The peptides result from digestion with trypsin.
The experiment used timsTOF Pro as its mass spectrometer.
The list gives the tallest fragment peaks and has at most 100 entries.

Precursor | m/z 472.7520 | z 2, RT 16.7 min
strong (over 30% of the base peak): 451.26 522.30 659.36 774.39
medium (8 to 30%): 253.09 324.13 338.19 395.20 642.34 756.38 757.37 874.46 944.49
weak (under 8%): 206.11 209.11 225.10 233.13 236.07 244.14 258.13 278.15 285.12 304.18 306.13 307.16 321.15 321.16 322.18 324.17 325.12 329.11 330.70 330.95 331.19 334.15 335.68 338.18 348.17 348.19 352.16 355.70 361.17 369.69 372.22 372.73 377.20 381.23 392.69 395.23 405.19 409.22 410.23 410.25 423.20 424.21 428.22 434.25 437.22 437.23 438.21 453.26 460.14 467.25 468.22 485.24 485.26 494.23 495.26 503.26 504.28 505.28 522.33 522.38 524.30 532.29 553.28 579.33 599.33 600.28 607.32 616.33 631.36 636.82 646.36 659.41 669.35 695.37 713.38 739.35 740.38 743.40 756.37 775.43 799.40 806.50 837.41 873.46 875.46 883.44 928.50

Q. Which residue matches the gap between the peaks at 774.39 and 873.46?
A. Gap 99.07: valine (V), residue mass 99.07.

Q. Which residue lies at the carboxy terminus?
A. R (arginine).

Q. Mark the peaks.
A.
y2	338.18
y3	451.26
y4	522.30
y5	659.36
y6	774.39
y7	873.46
y7^2	437.23
b4	423.20
b5	494.23
b6	607.32
y2-NH3	321.15
y4-NH3	505.28
y5-NH3	642.34
y6-H2O	756.38
y7-H2O^2	428.22
b4-H2O	405.19
a4	395.20
precursor	944.49
internal-DH	253.09
internal-HAL	322.18
internal-DHA	324.13
internal-VDH	352.16
y6-H2O+i	757.37

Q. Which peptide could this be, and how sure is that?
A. AVDHALYR (99%)

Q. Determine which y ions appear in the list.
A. y2, y3, y4, y5, y6 and y7.

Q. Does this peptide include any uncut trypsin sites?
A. None present.

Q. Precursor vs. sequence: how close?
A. The expected m/z is 472.7511, making the error +2.0 ppm.

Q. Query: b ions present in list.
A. b4, b5 and b6.